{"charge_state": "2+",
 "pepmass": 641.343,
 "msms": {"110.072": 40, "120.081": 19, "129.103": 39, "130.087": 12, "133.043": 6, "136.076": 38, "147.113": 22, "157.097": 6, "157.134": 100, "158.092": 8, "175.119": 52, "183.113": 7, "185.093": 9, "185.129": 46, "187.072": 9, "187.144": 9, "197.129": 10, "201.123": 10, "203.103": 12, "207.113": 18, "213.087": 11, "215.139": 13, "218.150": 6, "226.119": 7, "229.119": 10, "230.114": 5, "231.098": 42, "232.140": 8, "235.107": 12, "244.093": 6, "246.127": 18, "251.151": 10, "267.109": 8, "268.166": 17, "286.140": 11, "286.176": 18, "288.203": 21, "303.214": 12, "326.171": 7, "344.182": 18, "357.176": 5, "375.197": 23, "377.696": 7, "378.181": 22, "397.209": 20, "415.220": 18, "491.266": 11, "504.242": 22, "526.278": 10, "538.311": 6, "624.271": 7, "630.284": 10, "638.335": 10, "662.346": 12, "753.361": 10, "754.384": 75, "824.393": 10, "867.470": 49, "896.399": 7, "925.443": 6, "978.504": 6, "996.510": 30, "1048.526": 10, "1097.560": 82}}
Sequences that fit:
1. AITEILHEAER | 99%
Monoisotopic mass: 1280.6725 Da; Explained intensity: 63%; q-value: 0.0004
Peaks accounted for: 157.13 -> a2+, 1097.56 -> y9+, 754.38 -> y6+, 175.12 -> y1+, 867.47 -> y7+, 185.13 -> b2+, 231.10 -> internal-TE, 110.07 -> imm H, 996.51 -> y8+, 375.20 -> y3+, 504.24 -> y4+, 397.21 -> b4-H2O+, 344.18 -> internal-ITE, 415.22 -> b4+, 286.18 -> b3+, 268.17 -> b3-H2O+, 215.14 -> internal-IT, 203.10 -> internal-TE-CO, 213.09 -> internal-TE-H2O, 251.15 -> internal-LH, 197.13 -> internal-IT-H2O, 187.14 -> internal-IT-CO, 267.11 -> internal-HE, 158.09 -> y1-NH3+, 377.70 -> y6++, 624.27 -> y5-NH3+, 326.17 -> internal-ITE-H2O, 978.50 -> y8-H2O+

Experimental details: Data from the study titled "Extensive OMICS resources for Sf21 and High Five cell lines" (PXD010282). Species listed for the study: Spodoptera frugiperda and Trichoplusia ni. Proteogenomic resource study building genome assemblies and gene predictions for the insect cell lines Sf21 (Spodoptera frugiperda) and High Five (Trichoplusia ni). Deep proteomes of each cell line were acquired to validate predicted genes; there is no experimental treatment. Sample details: strain: Sf21; material: cells; extract: tryptic peptides, high pH reversed-phase prefractionated; method: MaxQuant Andromeda peak list, HCD FTMS. Proteins were proteolysed with trypsin. Peaks come from MaxQuant's processed lists, in which most multiply charged fragments are given as 1+.